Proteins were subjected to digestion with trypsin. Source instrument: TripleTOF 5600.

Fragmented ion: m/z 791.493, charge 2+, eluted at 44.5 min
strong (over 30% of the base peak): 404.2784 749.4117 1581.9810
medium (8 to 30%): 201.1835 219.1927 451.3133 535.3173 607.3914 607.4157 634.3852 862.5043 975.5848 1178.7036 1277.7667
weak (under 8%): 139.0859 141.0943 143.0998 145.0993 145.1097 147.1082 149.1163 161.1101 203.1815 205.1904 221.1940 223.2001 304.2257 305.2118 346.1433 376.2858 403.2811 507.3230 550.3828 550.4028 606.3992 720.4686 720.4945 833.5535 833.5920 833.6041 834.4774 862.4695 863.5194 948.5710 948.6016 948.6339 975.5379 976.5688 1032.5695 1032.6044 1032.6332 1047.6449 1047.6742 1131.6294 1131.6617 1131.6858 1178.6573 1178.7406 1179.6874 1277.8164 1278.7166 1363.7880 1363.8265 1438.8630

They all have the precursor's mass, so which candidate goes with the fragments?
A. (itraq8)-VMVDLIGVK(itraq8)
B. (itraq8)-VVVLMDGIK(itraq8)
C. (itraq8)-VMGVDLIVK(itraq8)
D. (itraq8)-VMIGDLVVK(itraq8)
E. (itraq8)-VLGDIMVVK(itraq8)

Final answer: A, (itraq8)-VMVDLIGVK(itraq8). Tally of matched b and y ions: 16 for A, 4 for B, 8 for C, 8 for D and 6 for E.

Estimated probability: 99%
Marked peaks: [(305.2118, "intact tag"), (346.1433, "MVD internal"), (376.2858, "a1"), (404.2784, "b1"), (451.3133, "y1"), (507.3230, "a2"), (535.3173, "b2"), (550.3828, "y2"), (606.3992, "a3"), (607.4157, "y3"), (634.3852, "b3"), (720.4945, "y4"), (749.4117, "b4"), (833.5920, "y5"), (862.5043, "b5"), (863.5194, "b5 isotope"), (948.6016, "y6"), (975.5848, "b6"), (1032.6044, "b7"), (1047.6742, "y7"), (1131.6858, "b8"), (1178.7036, "y8"), (1179.6874, "y8 isotope"), (1581.9810, "p")]